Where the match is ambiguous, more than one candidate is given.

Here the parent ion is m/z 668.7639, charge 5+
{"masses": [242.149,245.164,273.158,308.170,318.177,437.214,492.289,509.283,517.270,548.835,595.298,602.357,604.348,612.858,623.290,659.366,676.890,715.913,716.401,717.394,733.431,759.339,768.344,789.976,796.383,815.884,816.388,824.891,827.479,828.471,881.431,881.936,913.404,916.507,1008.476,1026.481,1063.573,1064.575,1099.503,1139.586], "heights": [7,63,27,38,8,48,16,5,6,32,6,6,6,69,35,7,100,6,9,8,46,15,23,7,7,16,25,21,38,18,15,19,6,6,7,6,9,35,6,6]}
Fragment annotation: y5 602.357, y7 827.479, y8²⁺ 492.289, y9²⁺ 548.835, y10²⁺ 612.858, y11²⁺ 676.890, y12²⁺ 733.431, y13²⁺ 789.976, b3 308.170, b4 437.214, b5 623.290, b13²⁺ 768.344, b14²⁺ 824.891, b15²⁺ 881.431, y10-NH3²⁺ 604.348, b13-H2O²⁺ 759.339, b14-H2O²⁺ 815.884, a5 595.298, int. LQ 242.149, b14-H2O²⁺ isotope 816.388, b15²⁺ isotope 881.936
First choice: GHIEWPDFLSHESLLLLQQLRPQNSLLR
Estimated confidence: high
Alternative assignments: none found
Mods: none; Share of listed intensity explained: 70%; Cleavages seen: 13 of 27; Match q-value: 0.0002; From protein: KIAA1045 RING finger domain-containing protein (PHF24, A0ABI7XJB5); Residues: 261-288; Neutral mass: 3338.783 Da; Order taken from the database: G1-I3, P6-S13, P22-Q23, N24-R28

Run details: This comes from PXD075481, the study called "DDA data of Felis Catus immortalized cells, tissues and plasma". The sample was sourced from Felis catus. Sample conditions: material: brain tissue; health: healthy. Digestion enzyme: trypsin. The peptide ions were fragmented by HCD; the mass spectrometer was Q Exactive HF.